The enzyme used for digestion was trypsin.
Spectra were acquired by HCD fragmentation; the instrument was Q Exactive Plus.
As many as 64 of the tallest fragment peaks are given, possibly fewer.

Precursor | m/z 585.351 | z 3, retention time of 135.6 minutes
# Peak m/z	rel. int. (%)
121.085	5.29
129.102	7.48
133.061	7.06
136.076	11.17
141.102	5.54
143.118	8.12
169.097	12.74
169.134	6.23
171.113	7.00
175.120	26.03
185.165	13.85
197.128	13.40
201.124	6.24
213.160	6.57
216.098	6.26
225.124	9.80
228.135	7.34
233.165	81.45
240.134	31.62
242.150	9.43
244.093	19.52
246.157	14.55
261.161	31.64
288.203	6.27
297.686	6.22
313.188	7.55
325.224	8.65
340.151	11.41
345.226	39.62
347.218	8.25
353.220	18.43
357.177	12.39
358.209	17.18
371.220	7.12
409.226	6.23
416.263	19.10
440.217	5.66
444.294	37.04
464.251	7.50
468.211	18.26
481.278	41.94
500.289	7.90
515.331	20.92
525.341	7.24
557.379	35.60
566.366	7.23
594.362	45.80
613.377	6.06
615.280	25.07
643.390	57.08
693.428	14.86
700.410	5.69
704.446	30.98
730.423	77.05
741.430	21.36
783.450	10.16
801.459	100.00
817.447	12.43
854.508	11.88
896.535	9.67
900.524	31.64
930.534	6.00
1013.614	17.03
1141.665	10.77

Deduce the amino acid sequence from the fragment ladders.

The precursor, m/z 585.351 with charge state 3+, has neutral mass 1753.031 Da.

Series: y; read from: C-terminus; start: water plus a proton (19.018):
y1 175.120: +156.102 = R
y2 288.203: +113.083 = L/I
y3 416.263: +128.060 = Q
y4 515.331: +99.068 = V
y(n) 643.390: +128.059 = a gap consistent with Q, or A + G
y(n) 730.423: +87.033 = S
y(n) 801.459: +71.036 = A
y(n) 900.524: +99.065 = V
y(n) 1013.614: +113.090 = L/I
y(n) 1141.665: +128.051 = Q
Beyond the last y ion, up to the whole peptide (MH+): 612.37 = residues not identified by this step

b series, N-terminal residue first, counted from a proton (1.007):
b2 261.161: +260.154 = a gap consistent with F + L/I
b3 358.209: +97.048 = P
b5 500.289: +142.080 = perhaps A + A
b6 613.377: +113.088 = L/I
b7 741.430: +128.053 = Q
b8 854.508: +113.078 = L/I

Putting the steps together: [260.154]P[142.080]LQLVAS[128.059]VQLR. This is not a full sequence. Read L as L or I.

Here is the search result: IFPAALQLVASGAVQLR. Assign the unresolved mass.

IF accounts for the 260.154 gap (calc. 260.152).
AA accounts for the 142.080 gap (calc. 142.074).
GA accounts for the 128.059 gap (calc. 128.059).
The peptide's calculated mass is 1753.025 Da.

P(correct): 99%
What each peak is: {"141.102": "internal PA-CO", "143.118": "internal VA-CO", "169.097": "internal PA", "171.113": "internal VA", "175.120": "y1", "185.165": "internal LV-CO", "213.160": "internal LV", "216.098": "internal ASG", "228.135": "internal VQ", "233.165": "a2", "240.134": "internal PAA", "242.150": "internal LQ", "261.161": "b2", "288.203": "y2", "313.188": "internal ALQ", "353.220": "internal PAAL", "358.209": "b3", "416.263": "y3", "481.278": "internal PAALQ", "500.289": "b5", "515.331": "y4", "594.362": "internal PAALQL", "613.377": "b6", "643.390": "y6", "730.423": "y7", "741.430": "b7", "783.450": "y8-H2O", "801.459": "y8", "854.508": "b8", "900.524": "y9", "1013.614": "y10", "1141.665": "y11"}